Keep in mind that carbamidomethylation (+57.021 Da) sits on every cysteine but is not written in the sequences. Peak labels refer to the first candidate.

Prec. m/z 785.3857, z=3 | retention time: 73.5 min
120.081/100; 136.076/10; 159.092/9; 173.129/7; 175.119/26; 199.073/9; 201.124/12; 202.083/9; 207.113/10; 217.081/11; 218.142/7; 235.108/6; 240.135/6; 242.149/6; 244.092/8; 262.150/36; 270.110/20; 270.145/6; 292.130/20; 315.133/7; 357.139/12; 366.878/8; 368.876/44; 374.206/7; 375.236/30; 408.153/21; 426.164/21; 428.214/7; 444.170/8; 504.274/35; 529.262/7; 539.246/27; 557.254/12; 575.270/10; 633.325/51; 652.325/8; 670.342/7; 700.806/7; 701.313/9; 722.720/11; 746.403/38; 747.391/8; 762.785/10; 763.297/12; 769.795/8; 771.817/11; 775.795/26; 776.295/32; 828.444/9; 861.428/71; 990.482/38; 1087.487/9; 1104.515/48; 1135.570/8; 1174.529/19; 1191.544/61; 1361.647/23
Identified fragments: 120.081 -> immonium F | 173.129 -> int(SI-CO) | 175.119 -> y1 | 199.073 -> b2-H2O | 201.124 -> int(SI) | 202.083 -> int(SN) | 207.113 -> int(SF-CO) | 217.081 -> b2 | 235.108 -> int(SF) | 244.092 -> int(NE) | 262.150 -> y2 | 270.110 -> b3-H2O | 292.130 -> int(SFG) | 357.139 -> b4-H2O | 375.236 -> y3 | 444.170 -> b5-H2O | 504.274 -> y4 | 557.254 -> b6-H2O | 575.270 -> b6 | 633.325 -> y5 | 670.342 -> b7-H2O | 746.403 -> y6 | 861.428 -> y7 | 990.482 -> y8 | 1087.487 -> y9-NH3 | 1104.515 -> y9 | 1174.529 -> y10-NH3 | 1191.544 -> y10 | 1361.647 -> y12
Putative peptide: ESASSILASFGLSNEDLEELSR
Est. probability: 0.99
Modifications: none
Chemical formula: C99H160N26O40
Calculated monoisotopic mass: 2353.1285 Da
Matched intensity: 68%
Precursor neutral mass: 2353.135 Da
Stretches of unproven order: E1-S2, A3-I6, L7-F10, G11-L12

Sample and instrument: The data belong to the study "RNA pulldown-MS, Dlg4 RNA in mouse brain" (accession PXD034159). The sample was taken from Mus musculus. The sample: material: brain lysate; extract: RNA pulldown eluate (biotin elution). Digestion of the proteins employed trypsin. Which instrument? Q Exactive HF.